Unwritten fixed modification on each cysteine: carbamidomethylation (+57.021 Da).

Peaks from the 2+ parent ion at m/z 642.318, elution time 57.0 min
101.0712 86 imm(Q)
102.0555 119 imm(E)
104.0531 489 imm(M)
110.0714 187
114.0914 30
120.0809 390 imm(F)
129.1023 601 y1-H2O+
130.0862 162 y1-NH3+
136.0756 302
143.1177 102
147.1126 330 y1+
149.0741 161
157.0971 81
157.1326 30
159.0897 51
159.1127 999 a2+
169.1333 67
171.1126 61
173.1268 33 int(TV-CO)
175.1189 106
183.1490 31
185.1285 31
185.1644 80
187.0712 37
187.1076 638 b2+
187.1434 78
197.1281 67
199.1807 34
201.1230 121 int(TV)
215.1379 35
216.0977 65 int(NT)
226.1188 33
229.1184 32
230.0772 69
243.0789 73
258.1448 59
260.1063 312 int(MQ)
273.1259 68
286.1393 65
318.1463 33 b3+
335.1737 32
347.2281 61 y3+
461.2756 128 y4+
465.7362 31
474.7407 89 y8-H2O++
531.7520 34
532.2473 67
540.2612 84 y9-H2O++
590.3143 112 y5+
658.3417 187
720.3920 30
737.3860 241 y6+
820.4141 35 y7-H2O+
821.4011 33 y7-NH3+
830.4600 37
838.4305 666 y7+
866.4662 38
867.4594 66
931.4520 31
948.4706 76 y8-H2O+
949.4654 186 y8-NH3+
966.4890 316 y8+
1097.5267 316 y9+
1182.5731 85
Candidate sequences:
1) SVMQTFENTVK (99%)
Modifications: none
Chemical formula: C55H90N14O19S
Calculated monoisotopic mass: 1282.6227 Da
Bonds covered: 8 of 10
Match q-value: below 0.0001
Taxon: Nasonia vitripennis
Stretches of unproven order: S1-V2, T9-V10

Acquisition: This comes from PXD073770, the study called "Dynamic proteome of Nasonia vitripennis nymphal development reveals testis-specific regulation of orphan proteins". Source organism: Nasonia vitripennis. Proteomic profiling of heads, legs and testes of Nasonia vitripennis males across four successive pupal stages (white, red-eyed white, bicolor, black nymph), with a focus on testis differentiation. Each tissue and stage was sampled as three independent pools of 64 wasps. The enzyme used for digestion was trypsin. Run on Q Exactive HF.